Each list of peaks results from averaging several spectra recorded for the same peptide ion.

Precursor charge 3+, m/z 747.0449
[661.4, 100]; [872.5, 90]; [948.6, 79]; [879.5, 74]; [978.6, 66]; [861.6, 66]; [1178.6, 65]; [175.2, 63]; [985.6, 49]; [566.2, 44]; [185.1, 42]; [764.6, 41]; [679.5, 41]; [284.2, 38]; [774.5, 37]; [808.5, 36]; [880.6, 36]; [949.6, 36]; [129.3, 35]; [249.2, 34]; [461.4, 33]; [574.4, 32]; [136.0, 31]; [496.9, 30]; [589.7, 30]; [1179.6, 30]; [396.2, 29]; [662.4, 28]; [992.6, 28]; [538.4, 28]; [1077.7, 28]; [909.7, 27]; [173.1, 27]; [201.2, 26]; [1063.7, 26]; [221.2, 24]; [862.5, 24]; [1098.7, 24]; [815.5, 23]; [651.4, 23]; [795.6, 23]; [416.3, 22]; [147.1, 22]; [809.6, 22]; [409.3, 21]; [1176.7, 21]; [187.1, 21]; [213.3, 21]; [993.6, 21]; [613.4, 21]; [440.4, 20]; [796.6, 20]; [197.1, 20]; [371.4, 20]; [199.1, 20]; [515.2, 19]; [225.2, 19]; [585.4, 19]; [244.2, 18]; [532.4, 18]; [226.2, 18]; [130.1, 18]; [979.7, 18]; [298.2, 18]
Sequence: ALDHEIEALADLSSLSINGDR (99%)
Molecular formula: C94H155N27O36 | Share of listed intensity explained: 53% | Order not shown by the fragments: A1-L2, D3-E5, N18-D20
What each peak is: y1 at 175.2 | y4 at 461.4 | y5 at 574.4 | y6 at 661.4 | y7 at 774.5 | y8 at 861.6 | y9 at 948.6 | y11 at 1176.7 | b2 at 185.1 | b5 at 566.2 | b6 at 679.5 | b7 at 808.5 | b8 at 879.5 | b8++ at 440.4 | b9 at 992.6 | b9++ at 496.9 | b10 at 1063.7 | b10++ at 532.4 | b11 at 1178.6 | a4 at 409.3 | a5 at 538.4 | a6 at 651.4 | y6 13C at 662.4 | b7 13C at 809.6 | y8 13C at 862.5 | b8 13C at 880.6 | y9 13C at 949.6 | b9 13C at 993.6 | b11 13C at 1179.6

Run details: In terms of species, the sample is from Zea mays. Acquired with HCD fragmentation. Fragment tolerance: 0.5 m/z.